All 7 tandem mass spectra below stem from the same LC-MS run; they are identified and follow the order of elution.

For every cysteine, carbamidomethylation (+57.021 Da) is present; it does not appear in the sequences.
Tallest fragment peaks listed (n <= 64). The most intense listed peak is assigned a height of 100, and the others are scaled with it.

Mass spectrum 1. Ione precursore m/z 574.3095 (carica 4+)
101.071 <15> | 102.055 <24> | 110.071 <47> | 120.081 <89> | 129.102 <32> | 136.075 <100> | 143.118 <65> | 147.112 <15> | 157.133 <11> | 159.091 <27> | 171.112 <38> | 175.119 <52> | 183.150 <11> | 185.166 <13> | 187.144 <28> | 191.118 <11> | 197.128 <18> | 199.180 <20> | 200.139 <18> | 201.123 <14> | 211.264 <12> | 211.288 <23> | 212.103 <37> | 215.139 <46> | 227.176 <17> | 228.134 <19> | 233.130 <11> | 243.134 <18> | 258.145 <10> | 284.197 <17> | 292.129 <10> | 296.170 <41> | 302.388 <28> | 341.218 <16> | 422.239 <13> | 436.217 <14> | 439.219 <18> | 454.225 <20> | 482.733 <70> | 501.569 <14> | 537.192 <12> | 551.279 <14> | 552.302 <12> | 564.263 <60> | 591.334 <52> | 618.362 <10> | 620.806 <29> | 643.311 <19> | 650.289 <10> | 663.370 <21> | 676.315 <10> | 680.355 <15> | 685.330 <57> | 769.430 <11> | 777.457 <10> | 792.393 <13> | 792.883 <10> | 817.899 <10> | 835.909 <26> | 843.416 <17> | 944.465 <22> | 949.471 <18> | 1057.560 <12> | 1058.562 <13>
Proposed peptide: AVLLNLSTIELYGSNDPYRR [near certain]
Modified residues: none
Elemental formula: C102H164N28O32
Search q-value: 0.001
Ions assigned:
101.071 <15> (?) | 102.055 <24> (immonium E) | 110.071 <47> (?) | 120.081 <89> (?) | 129.102 <32> (?) | 136.075 <100> (immonium Y) | 143.118 <65> (a2) | 147.112 <15> (?) | 157.133 <11> (?) | 159.091 <27> (?) | 171.112 <38> (b2) | 175.119 <52> (y1) | 183.150 <11> (?) | 185.166 <13> (?) | 187.144 <28> (internal-TI-CO) | 191.118 <11> (?) | 197.128 <18> (internal-TI-H2O) | 199.180 <20> (internal-LL-CO) | 200.139 <18> (internal-LN-CO) | 201.123 <14> (internal-LS) | 211.264 <12> (?) | 211.288 <23> (?) | 212.103 <37> (?) | 215.139 <46> (internal-TI) | 227.176 <17> (internal-LL) | 228.134 <19> (internal-LN) | 233.130 <11> (?) | 243.134 <18> (internal-IE) | 258.145 <10> (?) | 284.197 <17> (b3) | 292.129 <10> (?) | 296.170 <41> (y4 2+) | 302.388 <28> (?) | 341.218 <16> (internal-LLN) | 422.239 <13> (?) | 436.217 <14> (?) | 439.219 <18> (?) | 454.225 <20> (y7 2+) | 482.733 <70> (y8 2+) | 501.569 <14> (?) | 537.192 <12> (?) | 551.279 <14> (?) | 552.302 <12> (?) | 564.263 <60> (y9 2+) | 591.334 <52> (y4) | 618.362 <10> (?) | 620.806 <29> (y10 2+) | 643.311 <19> (?) | 650.289 <10> (?) | 663.370 <21> (?) | 676.315 <10> (?) | 680.355 <15> (?) | 685.330 <57> (y11 2+) | 769.430 <11> (?) | 777.457 <10> (?) | 792.393 <13> (y13 2+) | 792.883 <10> (y13 2+ isotope) | 817.899 <10> (?) | 835.909 <26> (y14 2+) | 843.416 <17> (?) | 944.465 <22> (?) | 949.471 <18> (y16 2+) | 1057.560 <12> (?) | 1058.562 <13> (?)

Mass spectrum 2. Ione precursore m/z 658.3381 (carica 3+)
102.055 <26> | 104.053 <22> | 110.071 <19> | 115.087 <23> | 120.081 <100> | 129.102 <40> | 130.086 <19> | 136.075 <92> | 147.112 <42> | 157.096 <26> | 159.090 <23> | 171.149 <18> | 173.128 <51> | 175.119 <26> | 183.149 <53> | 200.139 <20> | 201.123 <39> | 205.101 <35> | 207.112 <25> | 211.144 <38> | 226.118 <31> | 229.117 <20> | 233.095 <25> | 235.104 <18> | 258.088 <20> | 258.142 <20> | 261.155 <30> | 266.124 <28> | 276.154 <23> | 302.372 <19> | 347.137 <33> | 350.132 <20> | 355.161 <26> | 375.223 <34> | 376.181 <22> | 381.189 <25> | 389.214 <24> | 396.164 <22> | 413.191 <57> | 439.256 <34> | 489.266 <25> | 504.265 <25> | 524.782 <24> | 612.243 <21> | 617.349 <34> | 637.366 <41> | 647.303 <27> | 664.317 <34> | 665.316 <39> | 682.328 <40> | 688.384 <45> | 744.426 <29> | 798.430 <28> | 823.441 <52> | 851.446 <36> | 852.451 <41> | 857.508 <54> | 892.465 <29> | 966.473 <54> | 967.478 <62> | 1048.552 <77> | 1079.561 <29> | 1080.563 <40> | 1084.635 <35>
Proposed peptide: SLPEGAPCLPQWSVYIR [very likely]
Modified residues: only the fixed ones
Elemental formula: C90H137N23O25S
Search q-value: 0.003
Ions assigned:
102.055 <26> (immonium E) | 104.053 <22> (?) | 110.071 <19> (?) | 115.087 <23> (?) | 120.081 <100> (?) | 129.102 <40> (?) | 130.086 <19> (?) | 136.075 <92> (immonium Y) | 147.112 <42> (?) | 157.096 <26> (?) | 159.090 <23> (immonium W) | 171.149 <18> (?) | 173.128 <51> (a2) | 175.119 <26> (y1) | 183.149 <53> (?) | 200.139 <20> (?) | 201.123 <39> (b2) | 205.101 <35> (?) | 207.112 <25> (?) | 211.144 <38> (?) | 226.118 <31> (?) | 229.117 <20> (?) | 233.095 <25> (?) | 235.104 <18> (?) | 258.088 <20> (?) | 258.142 <20> (?) | 261.155 <30> (?) | 266.124 <28> (?) | 276.154 <23> (?) | 302.372 <19> (?) | 347.137 <33> (?) | 350.132 <20> (?) | 355.161 <26> (?) | 375.223 <34> (?) | 376.181 <22> (?) | 381.189 <25> (?) | 389.214 <24> (?) | 396.164 <22> (?) | 413.191 <57> (?) | 439.256 <34> (?) | 489.266 <25> (?) | 504.265 <25> (?) | 524.782 <24> (y8 2+) | 612.243 <21> (?) | 617.349 <34> (?) | 637.366 <41> (y5) | 647.303 <27> (?) | 664.317 <34> (?) | 665.316 <39> (?) | 682.328 <40> (?) | 688.384 <45> (?) | 744.426 <29> (?) | 798.430 <28> (?) | 823.441 <52> (y6) | 851.446 <36> (?) | 852.451 <41> (?) | 857.508 <54> (?) | 892.465 <29> (?) | 966.473 <54> (?) | 967.478 <62> (?) | 1048.552 <77> (y8) | 1079.561 <29> (?) | 1080.563 <40> (?) | 1084.635 <35> (?)
Probable co-eluting peptide: QHFPATPLLDYALEVEK, 3+, precursor 657.68. Ions: y1 147.11, b2 266.12, y2 276.15, y3 375.22, b3 413.19, y4 504.27, y5 617.35, b6 682.33, y6 688.38, y7 851.45, b8 892.47, y8 966.47, y9 1079.56

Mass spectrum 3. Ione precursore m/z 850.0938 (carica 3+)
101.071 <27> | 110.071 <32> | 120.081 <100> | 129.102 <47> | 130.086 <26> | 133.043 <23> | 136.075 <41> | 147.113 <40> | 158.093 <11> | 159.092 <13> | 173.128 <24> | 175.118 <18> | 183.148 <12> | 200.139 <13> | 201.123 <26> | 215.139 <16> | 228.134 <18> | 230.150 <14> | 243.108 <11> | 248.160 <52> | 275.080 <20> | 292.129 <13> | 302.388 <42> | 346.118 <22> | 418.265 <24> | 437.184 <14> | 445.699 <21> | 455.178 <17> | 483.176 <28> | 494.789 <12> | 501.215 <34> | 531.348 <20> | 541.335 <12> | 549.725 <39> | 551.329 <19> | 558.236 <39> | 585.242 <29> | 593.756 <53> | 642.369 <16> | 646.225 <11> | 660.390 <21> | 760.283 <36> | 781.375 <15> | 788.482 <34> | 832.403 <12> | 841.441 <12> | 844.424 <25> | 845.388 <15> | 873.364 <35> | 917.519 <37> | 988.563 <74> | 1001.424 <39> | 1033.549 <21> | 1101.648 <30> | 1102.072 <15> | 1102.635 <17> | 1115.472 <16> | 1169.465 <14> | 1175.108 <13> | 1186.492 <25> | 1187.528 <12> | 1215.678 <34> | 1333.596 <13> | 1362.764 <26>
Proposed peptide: CNAHYNLQNAFNLAEKELGLTK [near certain]
Modified residues: only the fixed ones
Elemental formula: C111H174N32O35S
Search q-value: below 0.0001
Ions assigned:
101.071 <27> (immonium Q) | 110.071 <32> (immonium H) | 120.081 <100> (immonium F) | 129.102 <47> (y1-H2O) | 130.086 <26> (y1-NH3) | 133.043 <23> (a1) | 136.075 <41> (immonium Y) | 147.113 <40> (y1) | 158.093 <11> (?) | 159.092 <13> (?) | 173.128 <24> (?) | 175.118 <18> (?) | 183.148 <12> (?) | 200.139 <13> (internal-NL-CO) | 201.123 <26> (y4-NH3 2+) | 215.139 <16> (internal-LT) | 228.134 <18> (internal-NL) | 230.150 <14> (y2-H2O) | 243.108 <11> (internal-QN) | 248.160 <52> (y2) | 275.080 <20> (b2) | 292.129 <13> (?) | 302.388 <42> (?) | 346.118 <22> (b3) | 418.265 <24> (y4) | 437.184 <14> (b7 2+) | 445.699 <21> (?) | 455.178 <17> (a4) | 483.176 <28> (b4) | 494.789 <12> (y9 2+) | 501.215 <34> (b8 2+) | 531.348 <20> (y5) | 541.335 <12> (?) | 549.725 <39> (b9-NH3 2+) | 551.329 <19> (y10 2+) | 558.236 <39> (b9 2+) | 585.242 <29> (b10-NH3 2+) | 593.756 <53> (b10 2+) | 642.369 <16> (?) | 646.225 <11> (?) | 660.390 <21> (y6) | 760.283 <36> (b6) | 781.375 <15> (?) | 788.482 <34> (y7) | 832.403 <12> (?) | 841.441 <12> (?) | 844.424 <25> (precursor-NH3 3+) | 845.388 <15> (?) | 873.364 <35> (b7) | 917.519 <37> (y8) | 988.563 <74> (y9) | 1001.424 <39> (b8) | 1033.549 <21> (y18 2+) | 1101.648 <30> (y10) | 1102.072 <15> (y19 2+) | 1102.635 <17> (y10 isotope) | 1115.472 <16> (b9) | 1169.465 <14> (b10-NH3) | 1175.108 <13> (?) | 1186.492 <25> (b10) | 1187.528 <12> (?) | 1215.678 <34> (y11) | 1333.596 <13> (?) | 1362.764 <26> (y12)

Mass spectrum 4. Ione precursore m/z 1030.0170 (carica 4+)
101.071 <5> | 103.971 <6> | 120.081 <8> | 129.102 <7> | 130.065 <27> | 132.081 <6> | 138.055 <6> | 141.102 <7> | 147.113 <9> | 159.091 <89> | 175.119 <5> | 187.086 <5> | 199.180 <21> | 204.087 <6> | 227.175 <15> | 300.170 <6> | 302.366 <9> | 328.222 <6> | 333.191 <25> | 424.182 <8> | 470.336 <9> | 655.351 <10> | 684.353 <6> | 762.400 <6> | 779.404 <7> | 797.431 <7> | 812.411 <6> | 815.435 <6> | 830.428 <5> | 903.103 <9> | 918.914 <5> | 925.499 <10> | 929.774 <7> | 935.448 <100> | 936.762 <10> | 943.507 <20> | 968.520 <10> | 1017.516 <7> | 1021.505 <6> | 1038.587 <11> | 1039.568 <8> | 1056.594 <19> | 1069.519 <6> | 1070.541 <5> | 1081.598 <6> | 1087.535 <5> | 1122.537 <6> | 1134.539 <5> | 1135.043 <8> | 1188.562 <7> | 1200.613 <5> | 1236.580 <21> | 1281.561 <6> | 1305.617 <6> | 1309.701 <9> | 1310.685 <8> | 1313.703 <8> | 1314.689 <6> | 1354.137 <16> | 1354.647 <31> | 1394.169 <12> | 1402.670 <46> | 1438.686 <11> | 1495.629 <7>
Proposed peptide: LLTATDSIQLWAPPGGDILEEEEDVDNRAPPVLNDWK [very likely]
Modified residues: none
Elemental formula: C183H282N46O62
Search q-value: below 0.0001
Species: Mus musculus
Ions assigned:
101.071 <5> (immonium Q) | 103.971 <6> (?) | 120.081 <8> (?) | 129.102 <7> (y1-H2O) | 130.065 <27> (?) | 132.081 <6> (?) | 138.055 <6> (?) | 141.102 <7> (?) | 147.113 <9> (y1) | 159.091 <89> (immonium W) | 175.119 <5> (?) | 187.086 <5> (?) | 199.180 <21> (a2) | 204.087 <6> (?) | 227.175 <15> (b2) | 300.170 <6> (internal-LW) | 302.366 <9> (?) | 328.222 <6> (b3) | 333.191 <25> (y2) | 424.182 <8> (internal-PPGGD) | 470.336 <9> (?) | 655.351 <10> (y11 2+) | 684.353 <6> (b7-H2O) | 762.400 <6> (y13 2+) | 779.404 <7> (?) | 797.431 <7> (b8-H2O) | 812.411 <6> (?) | 815.435 <6> (?) | 830.428 <5> (?) | 903.103 <9> (y24 3+) | 918.914 <5> (?) | 925.499 <10> (b9-H2O) | 929.774 <7> (?) | 935.448 <100> (y25 3+) | 936.762 <10> (?) | 943.507 <20> (b9) | 968.520 <10> (y8) | 1017.516 <7> (?) | 1021.505 <6> (?) | 1038.587 <11> (b10-H2O) | 1039.568 <8> (?) | 1056.594 <19> (b10) | 1069.519 <6> (?) | 1070.541 <5> (?) | 1081.598 <6> (?) | 1087.535 <5> (?) | 1122.537 <6> (?) | 1134.539 <5> (y19 2+) | 1135.043 <8> (y19 2+ isotope) | 1188.562 <7> (?) | 1200.613 <5> (?) | 1236.580 <21> (?) | 1281.561 <6> (?) | 1305.617 <6> (y23 2+) | 1309.701 <9> (y11) | 1310.685 <8> (y11 isotope) | 1313.703 <8> (b12) | 1314.689 <6> (b12 isotope) | 1354.137 <16> (y24 2+) | 1354.647 <31> (y24 2+ isotope) | 1394.169 <12> (?) | 1402.670 <46> (y25 2+) | 1438.686 <11> (?) | 1495.629 <7> (?)

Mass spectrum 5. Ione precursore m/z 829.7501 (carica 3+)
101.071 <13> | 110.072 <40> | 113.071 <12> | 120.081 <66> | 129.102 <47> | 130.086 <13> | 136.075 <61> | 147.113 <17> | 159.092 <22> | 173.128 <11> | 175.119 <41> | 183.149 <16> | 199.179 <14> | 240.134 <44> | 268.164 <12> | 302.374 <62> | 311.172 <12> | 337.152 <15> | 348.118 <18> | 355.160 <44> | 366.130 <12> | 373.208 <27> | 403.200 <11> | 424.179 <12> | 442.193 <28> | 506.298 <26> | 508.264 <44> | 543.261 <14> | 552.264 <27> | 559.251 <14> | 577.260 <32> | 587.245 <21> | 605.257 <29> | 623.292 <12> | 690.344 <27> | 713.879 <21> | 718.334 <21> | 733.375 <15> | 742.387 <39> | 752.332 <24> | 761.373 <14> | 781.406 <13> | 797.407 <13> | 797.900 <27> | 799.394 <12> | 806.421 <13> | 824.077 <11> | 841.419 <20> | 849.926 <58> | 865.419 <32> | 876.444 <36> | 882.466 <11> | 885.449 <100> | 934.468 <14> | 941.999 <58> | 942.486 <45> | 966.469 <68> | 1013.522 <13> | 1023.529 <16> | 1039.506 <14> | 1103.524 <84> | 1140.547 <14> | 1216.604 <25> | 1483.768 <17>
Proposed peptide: [-17.0265]-QKDSYIASQGPLLHTIEDFWR [near certain]
Modified residues: cyclisation to pyroglutamate on the N-terminus
Elemental formula: C114H167N29O34
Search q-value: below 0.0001
Ions assigned:
101.071 <13> (immonium Q) | 110.072 <40> (immonium H) | 113.071 <12> (?) | 120.081 <66> (immonium F) | 129.102 <47> (?) | 130.086 <13> (?) | 136.075 <61> (immonium Y) | 147.113 <17> (?) | 159.092 <22> (immonium W) | 173.128 <11> (?) | 175.119 <41> (y1) | 183.149 <16> (?) | 199.179 <14> (?) | 240.134 <44> (b2) | 268.164 <12> (internal-GPL) | 302.374 <62> (?) | 311.172 <12> (?) | 337.152 <15> (b3-H2O) | 348.118 <18> (internal-DSY-H2O) | 355.160 <44> (b3) | 366.130 <12> (internal-DSY) | 373.208 <27> (?) | 403.200 <11> (?) | 424.179 <12> (b4-H2O) | 442.193 <28> (b4) | 506.298 <26> (?) | 508.264 <44> (y3) | 543.261 <14> (y8-H2O 2+) | 552.264 <27> (y8 2+) | 559.251 <14> (?) | 577.260 <32> (a5) | 587.245 <21> (b5-H2O) | 605.257 <29> (b5) | 623.292 <12> (y4) | 690.344 <27> (a6) | 713.879 <21> (y11 2+) | 718.334 <21> (b6) | 733.375 <15> (y12-H2O 2+) | 742.387 <39> (y12 2+) | 752.332 <24> (y5) | 761.373 <14> (b14 2+) | 781.406 <13> (?) | 797.407 <13> (y13-H2O 2+) | 797.900 <27> (y13-NH3 2+) | 799.394 <12> (?) | 806.421 <13> (y13 2+) | 824.077 <11> (precursor-NH3 3+) | 841.419 <20> (y14-NH3 2+) | 849.926 <58> (y14 2+) | 865.419 <32> (y6) | 876.444 <36> (?) | 882.466 <11> (?) | 885.449 <100> (y15 2+) | 934.468 <14> (?) | 941.999 <58> (y16 2+) | 942.486 <45> (y16 2+ isotope) | 966.469 <68> (y7) | 1013.522 <13> (?) | 1023.529 <16> (y17 2+) | 1039.506 <14> (?) | 1103.524 <84> (y8) | 1140.547 <14> (b11-H2O) | 1216.604 <25> (y9) | 1483.768 <17> (y12)

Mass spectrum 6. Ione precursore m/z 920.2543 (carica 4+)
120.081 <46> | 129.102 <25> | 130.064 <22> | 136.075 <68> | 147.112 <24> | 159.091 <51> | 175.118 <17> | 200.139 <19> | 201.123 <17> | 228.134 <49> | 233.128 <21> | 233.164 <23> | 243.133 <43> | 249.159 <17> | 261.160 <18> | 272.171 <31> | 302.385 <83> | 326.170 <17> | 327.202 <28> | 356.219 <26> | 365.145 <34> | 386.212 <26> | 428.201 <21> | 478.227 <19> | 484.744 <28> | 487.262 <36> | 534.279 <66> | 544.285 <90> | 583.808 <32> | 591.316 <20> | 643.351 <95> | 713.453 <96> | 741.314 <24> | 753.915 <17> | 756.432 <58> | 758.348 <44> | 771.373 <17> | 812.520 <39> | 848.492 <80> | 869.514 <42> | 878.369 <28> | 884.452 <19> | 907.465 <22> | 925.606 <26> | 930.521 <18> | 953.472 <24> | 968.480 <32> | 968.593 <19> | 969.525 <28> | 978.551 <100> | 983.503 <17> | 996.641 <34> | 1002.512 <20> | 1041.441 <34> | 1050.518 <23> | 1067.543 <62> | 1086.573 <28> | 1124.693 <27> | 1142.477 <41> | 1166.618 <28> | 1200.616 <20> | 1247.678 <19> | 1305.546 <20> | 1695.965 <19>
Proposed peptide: FLGPDNNPLVVLNLSEPYPTMELQAIVPEVLKK [very likely]
Modified residues: none
Elemental formula: C170H273N39O49S
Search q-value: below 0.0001
Species: Mus musculus
Ions assigned:
120.081 <46> (immonium F) | 129.102 <25> (y1-H2O) | 130.064 <22> (?) | 136.075 <68> (immonium Y) | 147.112 <24> (y1) | 159.091 <51> (?) | 175.118 <17> (?) | 200.139 <19> (?) | 201.123 <17> (?) | 228.134 <49> (?) | 233.128 <21> (?) | 233.164 <23> (a2) | 243.133 <43> (?) | 249.159 <17> (?) | 261.160 <18> (b2) | 272.171 <31> (?) | 302.385 <83> (?) | 326.170 <17> (internal-VPE) | 327.202 <28> (internal-VLN) | 356.219 <26> (?) | 365.145 <34> (?) | 386.212 <26> (?) | 428.201 <21> (?) | 478.227 <19> (?) | 484.744 <28> (?) | 487.262 <36> (?) | 534.279 <66> (?) | 544.285 <90> (?) | 583.808 <32> (?) | 591.316 <20> (?) | 643.351 <95> (?) | 713.453 <96> (y6) | 741.314 <24> (b7-NH3) | 753.915 <17> (?) | 756.432 <58> (?) | 758.348 <44> (b7) | 771.373 <17> (?) | 812.520 <39> (y7) | 848.492 <80> (y15 2+) | 869.514 <42> (?) | 878.369 <28> (?) | 884.452 <19> (?) | 907.465 <22> (?) | 925.606 <26> (y8) | 930.521 <18> (?) | 953.472 <24> (?) | 968.480 <32> (b9) | 968.593 <19> (?) | 969.525 <28> (?) | 978.551 <100> (y17 2+) | 983.503 <17> (?) | 996.641 <34> (y9) | 1002.512 <20> (?) | 1041.441 <34> (?) | 1050.518 <23> (b10-NH3) | 1067.543 <62> (b10) | 1086.573 <28> (y19 2+) | 1124.693 <27> (y10) | 1142.477 <41> (?) | 1166.618 <28> (b11) | 1200.616 <20> (?) | 1247.678 <19> (y22-H2O 2+) | 1305.546 <20> (?) | 1695.965 <19> (y15)
Probable co-eluting peptide: SNYLLNTTIAGVEEADVVLLVGTNPR, 3+, precursor 920.16. Ions: y1 175.12, y2 272.17, b3 365.15, y3 386.21, b4 478.23, y4 487.26, y5 544.29, b5 591.32, y6 643.35, y7 756.43, y8 869.51, y9 968.59

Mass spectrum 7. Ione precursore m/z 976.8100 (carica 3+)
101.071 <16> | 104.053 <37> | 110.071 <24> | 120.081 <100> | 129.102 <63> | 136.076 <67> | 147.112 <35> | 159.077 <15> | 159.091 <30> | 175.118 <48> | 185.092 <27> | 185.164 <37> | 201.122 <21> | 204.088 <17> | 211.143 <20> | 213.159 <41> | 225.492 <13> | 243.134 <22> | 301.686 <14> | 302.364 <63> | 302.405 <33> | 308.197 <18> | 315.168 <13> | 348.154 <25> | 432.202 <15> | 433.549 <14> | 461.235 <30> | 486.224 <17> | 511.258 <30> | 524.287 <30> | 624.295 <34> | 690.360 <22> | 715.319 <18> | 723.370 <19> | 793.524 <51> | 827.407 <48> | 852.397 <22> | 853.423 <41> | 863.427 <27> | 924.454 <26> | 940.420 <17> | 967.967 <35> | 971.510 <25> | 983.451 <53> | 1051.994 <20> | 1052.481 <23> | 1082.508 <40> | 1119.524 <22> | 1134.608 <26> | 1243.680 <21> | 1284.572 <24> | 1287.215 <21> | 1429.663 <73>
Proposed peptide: VIVGDVDEPPLFSMPSYVMEVYENAK [very likely]
Modified residues: none
Elemental formula: C133H202N28O42S2
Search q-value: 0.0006
Species: Mus musculus
Ions assigned:
101.071 <16> (?) | 104.053 <37> (immonium M) | 110.071 <24> (?) | 120.081 <100> (immonium F) | 129.102 <63> (y1-H2O) | 136.076 <67> (immonium Y) | 147.112 <35> (y1) | 159.077 <15> (?) | 159.091 <30> (?) | 175.118 <48> (?) | 185.092 <27> (internal-PS) | 185.164 <37> (a2) | 201.122 <21> (y2-NH3) | 204.088 <17> (?) | 211.143 <20> (internal-PL) | 213.159 <41> (b2) | 225.492 <13> (?) | 243.134 <22> (?) | 301.686 <14> (?) | 302.364 <63> (?) | 302.405 <33> (?) | 308.197 <18> (internal-PPL) | 315.168 <13> (y3-NH3) | 348.154 <25> (internal-PSY) | 432.202 <15> (?) | 433.549 <14> (?) | 461.235 <30> (y4) | 486.224 <17> (?) | 511.258 <30> (?) | 524.287 <30> (?) | 624.295 <34> (y5) | 690.360 <22> (?) | 715.319 <18> (y12 2+) | 723.370 <19> (y6) | 793.524 <51> (?) | 827.407 <48> (b8) | 852.397 <22> (y7) | 853.423 <41> (?) | 863.427 <27> (?) | 924.454 <26> (b9) | 940.420 <17> (?) | 967.967 <35> (?) | 971.510 <25> (?) | 983.451 <53> (y8) | 1051.994 <20> (?) | 1052.481 <23> (?) | 1082.508 <40> (y9) | 1119.524 <22> (?) | 1134.608 <26> (b11) | 1243.680 <21> (?) | 1284.572 <24> (?) | 1287.215 <21> (?) | 1429.663 <73> (y12)

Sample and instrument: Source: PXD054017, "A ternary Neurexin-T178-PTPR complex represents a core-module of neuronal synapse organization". The study covers Mus musculus and Rattus norvegicus. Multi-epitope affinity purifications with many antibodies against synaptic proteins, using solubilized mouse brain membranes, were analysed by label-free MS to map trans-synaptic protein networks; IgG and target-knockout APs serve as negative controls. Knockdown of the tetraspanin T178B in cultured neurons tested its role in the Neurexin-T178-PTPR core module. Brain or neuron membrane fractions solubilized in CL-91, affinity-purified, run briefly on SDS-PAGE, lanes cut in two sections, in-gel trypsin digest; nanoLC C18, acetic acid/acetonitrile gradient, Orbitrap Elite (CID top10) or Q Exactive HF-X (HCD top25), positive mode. Sample details: material: brain membrane fraction; treatment: none (input membranes); method: Q Exactive HF-X, HCD top25. Cleaved with trypsin. Fragmentation was done with HCD.